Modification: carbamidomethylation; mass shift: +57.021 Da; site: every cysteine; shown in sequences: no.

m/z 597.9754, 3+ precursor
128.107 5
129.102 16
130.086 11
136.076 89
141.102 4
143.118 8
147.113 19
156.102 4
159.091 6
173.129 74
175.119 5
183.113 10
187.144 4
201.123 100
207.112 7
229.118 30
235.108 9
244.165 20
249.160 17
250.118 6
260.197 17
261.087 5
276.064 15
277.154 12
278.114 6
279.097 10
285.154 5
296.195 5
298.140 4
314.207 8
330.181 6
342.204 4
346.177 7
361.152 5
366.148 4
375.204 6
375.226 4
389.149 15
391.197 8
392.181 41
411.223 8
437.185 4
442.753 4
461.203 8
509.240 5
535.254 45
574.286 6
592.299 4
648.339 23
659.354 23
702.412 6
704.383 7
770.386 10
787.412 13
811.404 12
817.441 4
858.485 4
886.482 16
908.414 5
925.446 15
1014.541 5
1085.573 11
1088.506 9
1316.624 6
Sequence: DILSFMAQVQGLNMPK [high, 99%]
Calculated monoisotopic mass: 1790.9059 Da
Mass error: -0.9 ppm
Cleavages seen: 10 of 15
Neutral mass: 1790.904 Da
Stretches of unproven order: D1-I2, S4-M6, G11-N13
Annotation:
128.107 5 ?
129.102 16 y1-H2O
130.086 11 y1-NH3
136.076 89 ?
141.102 4 ?
143.118 8 ?
147.113 19 y1
156.102 4 ?
159.091 6 ?
173.129 74 ?
175.119 5 ?
183.113 10 ?
187.144 4 ?
201.123 100 a2
207.112 7 ?
229.118 30 b2
235.108 9 ?
244.165 20 y2
249.160 17 ?
250.118 6 ?
260.197 17 ?
261.087 5 ?
276.064 15 ?
277.154 12 ?
278.114 6 ?
279.097 10 ?
285.154 5 internal VQG
296.195 5 ?
298.140 4 ?
314.207 8 a3
330.181 6 y6++
342.204 4 b3
346.177 7 ?
361.152 5 ?
366.148 4 internal SFM
375.204 6 y3
375.226 4 ?
389.149 15 ?
391.197 8 ?
392.181 41 ?
411.223 8 b4-H2O
437.185 4 internal SFMA
442.753 4 ?
461.203 8 ?
509.240 5 ?
535.254 45 ?
574.286 6 ?
592.299 4 prec-NH3+++
648.339 23 ?
659.354 23 y6
702.412 6 ?
704.383 7 ?
770.386 10 y7-NH3
787.412 13 y7
811.404 12 ?
817.441 4 ?
858.485 4 ?
886.482 16 y8
908.414 5 ?
925.446 15 ?
1014.541 5 y9
1085.573 11 y10
1088.506 9 ?
1316.624 6 ?

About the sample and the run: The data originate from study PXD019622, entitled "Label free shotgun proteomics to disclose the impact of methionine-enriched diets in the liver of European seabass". Organism(s): Dicentrarchus labrax. Sample details: material: liver; time: 85 days of feeding. Digestion protease: trypsin. Instrument used: Q Exactive.